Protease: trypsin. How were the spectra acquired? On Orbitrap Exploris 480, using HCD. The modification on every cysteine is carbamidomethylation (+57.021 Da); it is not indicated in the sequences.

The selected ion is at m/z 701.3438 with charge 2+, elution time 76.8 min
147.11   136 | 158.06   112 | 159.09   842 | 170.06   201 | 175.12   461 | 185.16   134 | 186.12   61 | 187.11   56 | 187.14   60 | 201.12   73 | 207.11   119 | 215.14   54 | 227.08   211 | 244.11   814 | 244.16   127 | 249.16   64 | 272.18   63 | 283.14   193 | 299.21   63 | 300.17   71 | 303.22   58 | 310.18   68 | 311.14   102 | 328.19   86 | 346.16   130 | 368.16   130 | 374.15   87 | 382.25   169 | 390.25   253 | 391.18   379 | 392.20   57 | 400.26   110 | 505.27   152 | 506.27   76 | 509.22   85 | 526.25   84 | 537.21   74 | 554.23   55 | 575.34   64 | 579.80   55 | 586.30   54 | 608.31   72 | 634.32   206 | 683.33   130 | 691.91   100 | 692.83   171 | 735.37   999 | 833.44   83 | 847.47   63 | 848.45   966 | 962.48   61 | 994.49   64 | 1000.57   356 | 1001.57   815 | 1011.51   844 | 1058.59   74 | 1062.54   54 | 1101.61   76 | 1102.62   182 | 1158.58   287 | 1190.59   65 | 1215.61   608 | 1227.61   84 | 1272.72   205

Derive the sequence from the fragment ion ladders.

With m/z 701.3438 and charge 2+, the precursor has a neutral mass of 1400.673 Da.

y series, C-terminal end first, starting from the mass of water plus a proton (19.018):
y1 175.12: +156.10 = R
y2 303.22: +128.10 = K
y3 390.25: +87.03 = S
y4 505.27: +115.02 = D
y5 634.32: +129.05 = E
y6 735.37: +101.05 = T
y7 848.45: +113.08 = L/I
y8 1011.51: +163.06 = Y
y9 1158.58: +147.07 = F
y10 1215.61: +57.03 = G
Gap between the last y ion and the whole peptide (MH+): 186.07 = W

b ladder from the N-terminus, baseline proton = 1.007:
b2 244.11: +243.10 = a gap (could be D + K, or D + Q, or E + N, or G + W, in either order)
b3 391.18: +147.07 = F

Peptide matched to the spectrum: WGFYLTEDSKR, computed mass 1400.672 Da. Caveat: nothing in these steps tells L from I.

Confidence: very high
Fragment ions:
  735.37 y6
  848.45 y7
  1011.51 y8
  159.09 immonium W
  244.11 b2
  1215.61 y10
  175.12 y1
  391.18 b3
  1158.58 y9
  390.25 y3
  634.32 y5
  283.14 internal-FY-CO
  692.83 p-NH3 2+
  505.27 y4
  368.16 internal-GFY
  311.14 internal-FY
  506.27 y8 2+
  608.31 y10 2+
  994.49 y8-NH3
  187.14 internal-LT-CO
  303.22 y2
  579.80 y9 2+
  215.14 internal-LT
Looks chimeric with: KGLTPSQIGVMLR (2+), giving b2 186.12, b3 299.21, b4 400.26, y5 575.34, y9 1000.57, y10 1101.61